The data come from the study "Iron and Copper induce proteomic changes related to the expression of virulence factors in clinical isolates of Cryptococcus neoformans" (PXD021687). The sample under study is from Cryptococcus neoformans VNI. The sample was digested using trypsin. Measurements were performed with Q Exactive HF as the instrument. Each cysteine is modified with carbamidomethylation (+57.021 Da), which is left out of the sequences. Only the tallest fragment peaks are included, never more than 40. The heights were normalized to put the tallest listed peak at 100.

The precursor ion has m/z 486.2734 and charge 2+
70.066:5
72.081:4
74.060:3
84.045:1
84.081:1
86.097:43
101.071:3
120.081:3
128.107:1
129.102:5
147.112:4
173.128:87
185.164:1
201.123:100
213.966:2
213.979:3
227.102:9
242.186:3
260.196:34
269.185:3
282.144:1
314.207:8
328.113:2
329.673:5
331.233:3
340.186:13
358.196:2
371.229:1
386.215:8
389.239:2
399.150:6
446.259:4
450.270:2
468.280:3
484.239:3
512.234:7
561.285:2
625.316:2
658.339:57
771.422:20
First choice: TVIPDDAIK [secure, 99%]
Modified residues: none
Monoisotopic mass: 970.5335 Da
Error: -1.3 ppm
Explained intensity: 88%
Bonds covered: 7 of 8
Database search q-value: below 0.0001
Peaks accounted for:
70.066  imm. P
72.081  imm. V
74.060  a1
84.081  imm. K-NH3
86.097  imm. L/I
129.102  y1-H2O
147.112  y1
173.128  a2
201.123  b2
242.186  y2-H2O
260.196  y2
314.207  b3
328.113  int(PDD)
329.673  y6++
331.233  y3
386.215  y7++
399.150  int(PDDA)
446.259  y4
512.234  int(PDDAI)
561.285  y5
658.339  y6
771.422  y7